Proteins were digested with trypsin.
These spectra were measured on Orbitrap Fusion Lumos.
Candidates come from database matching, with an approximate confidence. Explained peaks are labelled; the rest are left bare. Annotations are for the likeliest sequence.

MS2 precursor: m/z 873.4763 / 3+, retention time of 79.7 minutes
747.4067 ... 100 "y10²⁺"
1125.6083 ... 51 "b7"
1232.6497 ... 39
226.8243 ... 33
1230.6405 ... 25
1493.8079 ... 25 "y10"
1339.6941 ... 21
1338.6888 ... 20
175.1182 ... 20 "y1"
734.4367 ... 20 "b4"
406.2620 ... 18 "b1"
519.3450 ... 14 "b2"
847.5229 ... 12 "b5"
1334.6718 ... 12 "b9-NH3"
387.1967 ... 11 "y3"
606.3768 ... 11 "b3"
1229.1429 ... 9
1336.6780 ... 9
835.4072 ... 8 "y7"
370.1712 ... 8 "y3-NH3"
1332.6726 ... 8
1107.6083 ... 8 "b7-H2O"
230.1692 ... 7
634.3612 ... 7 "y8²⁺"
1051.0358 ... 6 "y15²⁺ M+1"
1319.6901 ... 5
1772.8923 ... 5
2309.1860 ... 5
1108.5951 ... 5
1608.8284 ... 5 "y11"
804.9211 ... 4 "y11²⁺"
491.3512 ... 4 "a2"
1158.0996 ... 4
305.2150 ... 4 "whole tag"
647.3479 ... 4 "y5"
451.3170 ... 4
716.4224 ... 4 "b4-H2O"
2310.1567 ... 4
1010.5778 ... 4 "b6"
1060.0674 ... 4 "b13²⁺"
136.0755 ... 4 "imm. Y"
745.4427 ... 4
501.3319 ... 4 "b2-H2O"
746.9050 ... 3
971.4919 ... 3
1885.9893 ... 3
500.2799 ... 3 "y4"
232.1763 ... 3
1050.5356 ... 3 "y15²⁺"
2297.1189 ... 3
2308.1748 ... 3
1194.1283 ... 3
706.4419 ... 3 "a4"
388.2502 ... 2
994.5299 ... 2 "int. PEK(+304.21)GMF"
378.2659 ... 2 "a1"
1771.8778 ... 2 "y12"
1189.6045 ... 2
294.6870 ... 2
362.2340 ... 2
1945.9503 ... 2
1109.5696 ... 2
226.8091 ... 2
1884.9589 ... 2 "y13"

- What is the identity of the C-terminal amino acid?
  Arginine, symbol R.

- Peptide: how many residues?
  The peptide has 17 residues.

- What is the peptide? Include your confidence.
  (+304.21)-TISQLYDPEK(+304.21)GMFLPDR (0.99)

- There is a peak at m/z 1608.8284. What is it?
  The ion observed at m/z 1608.8284 is y11. It represents the last 11 residues (DPEKGMFLPDR), charge 1+.

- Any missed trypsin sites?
  1 (after K10).